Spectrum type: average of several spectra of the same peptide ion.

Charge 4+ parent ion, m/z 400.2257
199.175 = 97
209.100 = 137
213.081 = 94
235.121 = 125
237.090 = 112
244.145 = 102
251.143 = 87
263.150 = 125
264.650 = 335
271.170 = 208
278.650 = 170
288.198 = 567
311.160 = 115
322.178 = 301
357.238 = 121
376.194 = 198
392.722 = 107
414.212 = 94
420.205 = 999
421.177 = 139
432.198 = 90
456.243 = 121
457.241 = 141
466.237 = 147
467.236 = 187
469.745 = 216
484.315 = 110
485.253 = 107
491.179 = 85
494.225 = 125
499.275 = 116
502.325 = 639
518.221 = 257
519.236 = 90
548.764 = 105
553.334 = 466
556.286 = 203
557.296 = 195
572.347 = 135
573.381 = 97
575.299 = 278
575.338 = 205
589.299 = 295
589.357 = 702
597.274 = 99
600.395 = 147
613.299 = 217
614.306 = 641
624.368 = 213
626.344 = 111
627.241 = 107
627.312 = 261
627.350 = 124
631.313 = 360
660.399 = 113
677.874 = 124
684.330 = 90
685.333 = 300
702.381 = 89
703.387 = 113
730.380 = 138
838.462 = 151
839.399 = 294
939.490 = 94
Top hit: AHIPHAPDVASTLLR
Confidence in the match: high, 99%
Calculated monoisotopic mass: 1596.8736 Da
Matched intensity: 44%
Residues whose order the peaks leave open: A1-H2, P4-H5, P7-D8, T12-L13, L14-R15
Fragment ions:
199.175 = 97 [?]
209.100 = 137 [b2]
213.081 = 94 [?]
235.121 = 125 [?]
237.090 = 112 [?]
244.145 = 102 [?]
251.143 = 87 [?]
263.150 = 125 [?]
264.650 = 335 [?]
271.170 = 208 [y2-NH3]
278.650 = 170 [b5++]
288.198 = 567 [y2]
311.160 = 115 [?]
322.178 = 301 [b3]
357.238 = 121 [?]
376.194 = 198 [?]
392.722 = 107 [?]
414.212 = 94 [?]
420.205 = 999 [b8++]
421.177 = 139 [internal HAPD]
432.198 = 90 [?]
456.243 = 121 [?]
457.241 = 141 [?]
466.237 = 147 [?]
467.236 = 187 [?]
469.745 = 216 [b9++]
484.315 = 110 [y4-H2O]
485.253 = 107 [internal HIPH]
491.179 = 85 [?]
494.225 = 125 [?]
499.275 = 116 [?]
502.325 = 639 [y4]
518.221 = 257 [internal PHAPD]
519.236 = 90 [?]
548.764 = 105 [b11++]
553.334 = 466 [?]
556.286 = 203 [b5]
557.296 = 195 [?]
572.347 = 135 [y5-NH3]
573.381 = 97 [?]
575.299 = 278 [?]
575.338 = 205 [?]
589.299 = 295 [?]
589.357 = 702 [y5]
597.274 = 99 [?]
600.395 = 147 [?]
613.299 = 217 [?]
614.306 = 641 [?]
624.368 = 213 [?]
626.344 = 111 [?]
627.241 = 107 [?]
627.312 = 261 [b6]
627.350 = 124 [?]
631.313 = 360 [?]
660.399 = 113 [y6]
677.874 = 124 [?]
684.330 = 90 [?]
685.333 = 300 [?]
702.381 = 89 [?]
703.387 = 113 [b14-H2O++]
730.380 = 138 [?]
838.462 = 151 [?]
839.399 = 294 [b8]
939.490 = 94 [?]

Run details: Sample species: Zea mays. Fragmentation was done with CID.